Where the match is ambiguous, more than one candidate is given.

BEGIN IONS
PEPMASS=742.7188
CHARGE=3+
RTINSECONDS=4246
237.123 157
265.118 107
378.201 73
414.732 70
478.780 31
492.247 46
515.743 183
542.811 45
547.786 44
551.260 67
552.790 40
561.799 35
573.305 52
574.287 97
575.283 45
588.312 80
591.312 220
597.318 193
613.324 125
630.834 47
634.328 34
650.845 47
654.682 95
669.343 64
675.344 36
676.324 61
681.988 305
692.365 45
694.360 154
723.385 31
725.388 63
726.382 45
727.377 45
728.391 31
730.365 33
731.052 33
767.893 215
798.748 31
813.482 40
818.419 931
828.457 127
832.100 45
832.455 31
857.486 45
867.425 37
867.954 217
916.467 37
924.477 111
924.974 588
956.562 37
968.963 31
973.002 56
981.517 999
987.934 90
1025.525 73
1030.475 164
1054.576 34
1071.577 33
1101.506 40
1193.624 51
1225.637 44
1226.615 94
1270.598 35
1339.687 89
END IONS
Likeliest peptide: TYLNVTFSSEGAKPSEIINR
P(correct): 0.99
Modified residues: none; Molecular formula: C98H156N26O33; Calculated mass: 2225.1328 Da; Error: +0.8 ppm; Backbone bonds with an ion: 10 of 19; Order not fixed by the main ion series: T1-Y2, S9-E10, G11-A12, P14-R20
Assignments:
y7	828.457
y7^2+	414.732
y8^2+	478.780
y10^2+	542.811
y12^2+	650.845
y13^2+	694.360
y14^2+	767.893
y15^2+	818.419
y16^2+	867.954
y17^2+	924.974
y18^2+	981.517
y18^3+	654.682
b2	265.118
b3	378.201
b4	492.247
b5	591.312
b6	692.365
b12	1270.598
y17-NH3^2+	916.467
y18-NH3^2+	973.002
b5-H2O	573.305
b5-NH3	574.287
a2	237.123

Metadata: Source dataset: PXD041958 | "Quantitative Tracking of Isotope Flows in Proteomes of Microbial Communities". Sample details: organism: acid mine drainage microbial community; material: biofilm; time: time point 0; setting: laboratory bioreactor, 40 °C, aerobic. The proteins were cleaved with trypsin. Fragmentation: CID; instrument: LTQ Orbitrap Velos.